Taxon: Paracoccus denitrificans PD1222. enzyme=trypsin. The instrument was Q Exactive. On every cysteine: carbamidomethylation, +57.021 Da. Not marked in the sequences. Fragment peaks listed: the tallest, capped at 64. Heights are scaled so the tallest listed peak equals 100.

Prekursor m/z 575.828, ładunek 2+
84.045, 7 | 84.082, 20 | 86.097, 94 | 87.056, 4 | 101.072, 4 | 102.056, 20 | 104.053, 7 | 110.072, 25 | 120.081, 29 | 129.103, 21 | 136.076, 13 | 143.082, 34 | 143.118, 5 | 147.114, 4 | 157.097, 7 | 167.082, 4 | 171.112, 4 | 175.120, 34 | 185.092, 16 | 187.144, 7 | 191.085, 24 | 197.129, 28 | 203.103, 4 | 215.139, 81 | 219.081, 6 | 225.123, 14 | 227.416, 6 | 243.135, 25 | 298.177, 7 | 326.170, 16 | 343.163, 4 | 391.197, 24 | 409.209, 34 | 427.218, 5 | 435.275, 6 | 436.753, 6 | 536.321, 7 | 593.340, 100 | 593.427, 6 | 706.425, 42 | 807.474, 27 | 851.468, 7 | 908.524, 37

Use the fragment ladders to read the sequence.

Given a precursor m/z of 575.828 and a charge of 2+, the neutral mass equals 1149.641 Da.

y series, read from the C-terminus, beginning at water plus a proton (19.018):
y1 175.120: +156.102 = R
y3 435.275: +260.155 = a gap that may be F + L/I (this step gives no order)
y4 536.321: +101.046 = T
y5 593.340: +57.019 = G
y6 706.425: +113.085 = L/I
y7 807.474: +101.049 = T
y8 908.524: +101.050 = T
MH+ minus the last y ion: 242.12 = a gap that may be E + L/I, or K + N (this step gives no order)

Sequence with mass gaps: {242.12}TTLGT{260.155}R. Leu and Ile weigh the same, so both are written L.

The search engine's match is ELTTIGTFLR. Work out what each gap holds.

242.12: EL, 242.127 by calculation
260.155: FL, 260.152 by calculation
Its calculated mass is 1149.639 Da, and the precursor gives 1149.641.

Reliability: 99%
Interpreted peaks: Imm-E-H2O at 84.045; Imm-L/I at 86.097; a1 at 102.056; Imm-F at 120.081; internal-IG-CO at 143.118; internal-IG at 171.112; y1 at 175.120; internal-TT-H2O at 185.092; internal-TT at 203.103; a2 at 215.139; b2-H2O at 225.123; b2 at 243.135; b3-H2O at 326.170; b4-H2O at 427.218; y3 at 435.275; y4 at 536.321; y5 at 593.340; y6 at 706.425; y7 at 807.474; y8 at 908.524